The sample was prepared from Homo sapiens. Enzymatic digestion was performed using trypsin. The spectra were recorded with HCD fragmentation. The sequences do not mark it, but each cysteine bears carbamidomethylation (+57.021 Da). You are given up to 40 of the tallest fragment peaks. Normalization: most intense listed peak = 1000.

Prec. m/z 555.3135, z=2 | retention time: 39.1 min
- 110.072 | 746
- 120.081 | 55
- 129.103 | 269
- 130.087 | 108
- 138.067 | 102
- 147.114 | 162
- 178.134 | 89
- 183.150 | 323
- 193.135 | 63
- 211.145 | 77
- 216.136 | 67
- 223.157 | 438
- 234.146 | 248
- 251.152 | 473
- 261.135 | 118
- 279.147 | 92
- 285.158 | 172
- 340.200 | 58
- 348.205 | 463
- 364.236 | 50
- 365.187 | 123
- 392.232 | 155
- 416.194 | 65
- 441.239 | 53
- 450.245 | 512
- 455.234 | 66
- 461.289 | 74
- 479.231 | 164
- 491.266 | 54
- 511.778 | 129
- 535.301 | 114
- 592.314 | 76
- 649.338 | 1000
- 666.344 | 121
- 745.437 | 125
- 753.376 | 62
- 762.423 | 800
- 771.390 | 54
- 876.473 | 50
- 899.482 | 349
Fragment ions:
110.072,H immonium
129.103,y1-H2O
130.087,y1-NH3
147.114,y1
183.150,a2
193.135,b2-H2O
211.145,b2
216.136,y2-H2O
223.157,internal LH-CO
234.146,y2
251.152,internal LH
285.158,internal GLN
348.205,b3
364.236,internal LHI
365.187,y3
441.239,y8-H2O 2+
450.245,y8 2+
461.289,b4
479.231,y4
592.314,y5
649.338,y6
745.437,b7
762.423,y7
876.473,b8
899.482,y8
Best candidate: PLHIGLNMSK [0.99]
Mods: none; Matched intensity: 84%; Cleavages seen: 8 of 9; Protein match: Glomulin (GLMN, Q92990); Species: Homo sapiens; Precursor neutral mass: 1108.612 Da; Order not fixed by the main ion series: P1-L2